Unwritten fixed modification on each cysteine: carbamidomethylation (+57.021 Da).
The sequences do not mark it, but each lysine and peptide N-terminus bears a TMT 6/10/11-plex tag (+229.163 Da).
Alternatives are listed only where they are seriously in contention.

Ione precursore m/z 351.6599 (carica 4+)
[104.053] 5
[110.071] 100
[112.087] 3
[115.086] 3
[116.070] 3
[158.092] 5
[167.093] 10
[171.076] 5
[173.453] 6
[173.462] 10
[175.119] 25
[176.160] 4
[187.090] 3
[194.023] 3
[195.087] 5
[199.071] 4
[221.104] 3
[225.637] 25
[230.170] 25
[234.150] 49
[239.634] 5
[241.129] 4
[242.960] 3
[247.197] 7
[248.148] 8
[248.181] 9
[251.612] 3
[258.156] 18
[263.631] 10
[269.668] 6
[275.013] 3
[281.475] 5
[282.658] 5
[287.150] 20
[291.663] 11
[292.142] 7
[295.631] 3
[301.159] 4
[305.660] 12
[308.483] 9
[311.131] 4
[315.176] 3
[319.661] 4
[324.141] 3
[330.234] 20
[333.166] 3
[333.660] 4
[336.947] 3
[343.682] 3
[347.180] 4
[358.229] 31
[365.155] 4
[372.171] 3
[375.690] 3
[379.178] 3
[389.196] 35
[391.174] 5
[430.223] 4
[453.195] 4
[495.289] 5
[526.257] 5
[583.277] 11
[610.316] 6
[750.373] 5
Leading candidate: QHDM(ox)GHM(ox)MR, 0.60; or QHDM(ox)GHMM(ox)R, 0.40
Same sequence; the site is what is uncertain.
Measured neutral mass: 1402.610 Da
Annotation, taking the likeliest candidate:
[104.053] 5 "imm. M"
[110.071] 100 "imm. H"
[112.087] 3 "imm. R-NH3"
[115.086] 3 "?"
[116.070] 3 "?"
[158.092] 5 "y1-NH3"
[167.093] 10 "?"
[171.076] 5 "?"
[173.453] 6 "?"
[173.462] 10 "?"
[175.119] 25 "y1"
[176.160] 4 "?"
[187.090] 3 "?"
[194.023] 3 "?"
[195.087] 5 "?"
[199.071] 4 "?"
[221.104] 3 "?"
[225.637] 25 "?"
[230.170] 25 "intact tag"
[234.150] 49 "?"
[239.634] 5 "b2-NH3++"
[241.129] 4 "?"
[242.960] 3 "?"
[247.197] 7 "?"
[248.148] 8 "b2++"
[248.181] 9 "?"
[251.612] 3 "?"
[258.156] 18 "?"
[263.631] 10 "y4-CH4SO++"
[269.668] 6 "?"
[275.013] 3 "?"
[281.475] 5 "?"
[282.658] 5 "?"
[287.150] 20 "?"
[291.663] 11 "?"
[292.142] 7 "y5-CH4SO++"
[295.631] 3 "y4++"
[301.159] 4 "?"
[305.660] 12 "b3++"
[308.483] 9 "?"
[311.131] 4 "?"
[315.176] 3 "?"
[319.661] 4 "?"
[324.141] 3 "y5++"
[330.234] 20 "a1"
[333.166] 3 "?"
[333.660] 4 "?"
[336.947] 3 "?"
[343.682] 3 "?"
[347.180] 4 "?"
[358.229] 31 "b1"
[365.155] 4 "?"
[372.171] 3 "?"
[375.690] 3 "?"
[379.178] 3 "b4++"
[389.196] 35 "y3-CH4SO"
[391.174] 5 "?"
[430.223] 4 "?"
[453.195] 4 "y3"
[495.289] 5 "b2"
[526.257] 5 "y4-CH4SO"
[583.277] 11 "y5-CH4SO"
[610.316] 6 "b3"
[750.373] 5 "b5-CH4SO"

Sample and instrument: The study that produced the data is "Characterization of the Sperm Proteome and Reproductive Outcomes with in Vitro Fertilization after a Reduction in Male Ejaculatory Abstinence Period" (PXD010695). The origin of the sample is Homo sapiens. Enzyme used for proteolysis: trypsin. Note that the data were acquired on Orbitrap Fusion with HCD fragmentation.